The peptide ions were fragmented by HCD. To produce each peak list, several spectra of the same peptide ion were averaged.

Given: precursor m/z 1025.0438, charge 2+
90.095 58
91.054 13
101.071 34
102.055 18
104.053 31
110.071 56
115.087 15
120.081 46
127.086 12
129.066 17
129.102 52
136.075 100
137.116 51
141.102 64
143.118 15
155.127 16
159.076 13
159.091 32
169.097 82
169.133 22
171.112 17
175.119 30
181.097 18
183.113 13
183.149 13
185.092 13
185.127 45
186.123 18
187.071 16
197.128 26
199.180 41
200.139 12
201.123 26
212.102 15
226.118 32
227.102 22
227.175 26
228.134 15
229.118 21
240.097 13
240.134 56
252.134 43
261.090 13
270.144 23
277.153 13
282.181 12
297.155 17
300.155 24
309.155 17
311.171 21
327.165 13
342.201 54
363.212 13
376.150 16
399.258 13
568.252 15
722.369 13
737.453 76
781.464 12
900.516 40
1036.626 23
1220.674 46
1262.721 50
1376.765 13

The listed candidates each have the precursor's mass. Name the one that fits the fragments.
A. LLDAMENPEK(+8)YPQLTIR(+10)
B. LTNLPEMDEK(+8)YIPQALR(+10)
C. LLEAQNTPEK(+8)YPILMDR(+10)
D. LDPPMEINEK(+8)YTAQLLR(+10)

A; LLDAMENPEK(+8)YPQLTIR(+10).

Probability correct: 0.99
Identified fragments:
136.075	imm. Y
737.453	y6
342.201	b3
1262.721	y10
185.127	y1
199.180	a2
900.516	y7
101.071	imm. Q
104.053	imm. M
227.175	b2
300.155	int(LDA)
1036.626	y8
102.055	imm. E
363.212	int(PEK(+8))
1376.765	y11
399.258	y3